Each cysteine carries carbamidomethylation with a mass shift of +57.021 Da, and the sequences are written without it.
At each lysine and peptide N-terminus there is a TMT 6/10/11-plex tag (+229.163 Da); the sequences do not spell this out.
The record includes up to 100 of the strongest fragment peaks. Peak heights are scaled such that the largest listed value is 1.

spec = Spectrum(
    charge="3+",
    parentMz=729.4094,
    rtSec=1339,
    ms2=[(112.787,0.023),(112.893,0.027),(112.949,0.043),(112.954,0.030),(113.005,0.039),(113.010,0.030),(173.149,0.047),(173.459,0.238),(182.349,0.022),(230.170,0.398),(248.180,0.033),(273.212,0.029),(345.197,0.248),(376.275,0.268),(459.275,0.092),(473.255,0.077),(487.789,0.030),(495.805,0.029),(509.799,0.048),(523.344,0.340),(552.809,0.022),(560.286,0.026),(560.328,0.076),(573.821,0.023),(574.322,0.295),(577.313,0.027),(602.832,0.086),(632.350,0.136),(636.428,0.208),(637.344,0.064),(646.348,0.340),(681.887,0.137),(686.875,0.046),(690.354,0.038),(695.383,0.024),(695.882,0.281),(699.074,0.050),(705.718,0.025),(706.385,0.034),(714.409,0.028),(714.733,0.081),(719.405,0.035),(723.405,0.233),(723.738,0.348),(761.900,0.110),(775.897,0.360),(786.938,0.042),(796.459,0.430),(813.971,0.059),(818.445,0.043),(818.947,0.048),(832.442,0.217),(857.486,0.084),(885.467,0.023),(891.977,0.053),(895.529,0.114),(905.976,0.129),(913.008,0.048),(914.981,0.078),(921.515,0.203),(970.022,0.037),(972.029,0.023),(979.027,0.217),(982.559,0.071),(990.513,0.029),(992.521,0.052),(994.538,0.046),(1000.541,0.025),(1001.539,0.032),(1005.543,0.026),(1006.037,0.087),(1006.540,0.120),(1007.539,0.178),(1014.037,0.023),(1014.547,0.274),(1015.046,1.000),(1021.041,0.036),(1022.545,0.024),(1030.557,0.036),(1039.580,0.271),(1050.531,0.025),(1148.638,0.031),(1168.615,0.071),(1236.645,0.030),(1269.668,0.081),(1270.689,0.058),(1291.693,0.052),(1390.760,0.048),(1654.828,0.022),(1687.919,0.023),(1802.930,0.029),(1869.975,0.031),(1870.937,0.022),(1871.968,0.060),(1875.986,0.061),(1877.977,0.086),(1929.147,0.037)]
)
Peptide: DQSKTEGSVCLFK
ID confidence: 0.99
Modified residues: only the fixed ones | Formula: C87[13C]12H163N20[15N]3O29S | Monoisotopic mass: 2185.2021 Da | Precursor mass error: +1.9 ppm | Explained intensity: 56% | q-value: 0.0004 | Protein match: A-kinase anchor protein 4 (AKAP4, Q5JQC9) | Taxon: Homo sapiens
Assigned peaks:
230.170 whole tag
345.197 b1
376.275 y1
459.275 b4++
473.255 b2
509.799 b5++
523.344 y2
560.286 b3
574.322 b6++
602.832 b7++
636.428 y3
637.344 b8-H2O++
646.348 b8++
686.875 b9-H2O++
695.882 b9++
723.405 parent-H2O+++
723.738 parent-NH3+++
775.897 b10++
796.459 y4
813.971 y10++
832.442 b11++
857.486 y11++
895.529 y5
905.976 b12++
913.008 y12-NH3++
921.515 y12++
982.559 y6
1022.545 y7-NH3
1039.580 y7
1168.615 y8
1269.668 y9
1291.693 b8
1390.760 b9

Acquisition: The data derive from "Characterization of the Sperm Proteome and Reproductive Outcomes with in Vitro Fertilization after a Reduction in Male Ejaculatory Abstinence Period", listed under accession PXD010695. Species sampled: Homo sapiens. The sample: material: sperm from semen; clinical group: normal. The digestion used trypsin. Instrument = Orbitrap Fusion; fragmentation = HCD.